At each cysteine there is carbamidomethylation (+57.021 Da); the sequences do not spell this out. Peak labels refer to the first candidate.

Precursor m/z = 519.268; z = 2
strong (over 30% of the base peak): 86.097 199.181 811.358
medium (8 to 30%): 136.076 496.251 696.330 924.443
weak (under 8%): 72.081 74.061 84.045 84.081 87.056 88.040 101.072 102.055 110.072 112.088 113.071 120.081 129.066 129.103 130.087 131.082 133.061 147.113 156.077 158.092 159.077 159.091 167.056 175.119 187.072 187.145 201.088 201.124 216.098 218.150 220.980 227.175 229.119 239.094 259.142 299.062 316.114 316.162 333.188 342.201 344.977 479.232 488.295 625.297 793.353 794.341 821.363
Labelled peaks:
m/z 175.119: y1
m/z 333.188: y3
m/z 496.251: y4
m/z 625.297: y5
m/z 696.330: y6
m/z 811.358: y7
m/z 924.443: y8
m/z 227.175: b2
m/z 342.201: b3
m/z 158.092: y1-17
m/z 259.142: y2-17
m/z 316.162: y3-17
m/z 793.353: y7-18
m/z 199.181: a2
m/z 131.082: internal-GT-28
m/z 159.077: internal-GT
m/z 187.072: internal-DA
m/z 201.088: internal-AE
m/z 201.124: internal-LD-28
m/z 229.119: internal-LD
m/z 316.114: internal-DAE
m/z 74.061: T immonium
m/z 84.045: E-18 immonium
m/z 86.097: L/I immonium
m/z 88.040: D immonium
m/z 102.055: E immonium
m/z 112.088: R-17 immonium
m/z 136.076: Y immonium
Putative peptide: ILDAEYGTR
Confidence: 0.99
Runners-up: none
Modifications: none
Chemical formula: C45H72N12O16
Species: Plasmodium falciparum
Neutral mass: 1036.521 Da

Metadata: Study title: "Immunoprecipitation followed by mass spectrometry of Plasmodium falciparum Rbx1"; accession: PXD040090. The specimen is from Plasmodium falciparum 3D7. The sample: treatment: Myc-Trap immunoprecipitation; extract: anti-Myc immunoprecipitate eluate. Proteins were subjected to digestion with trypsin. Mass spectrometer Q Exactive HF, fragmentation HCD.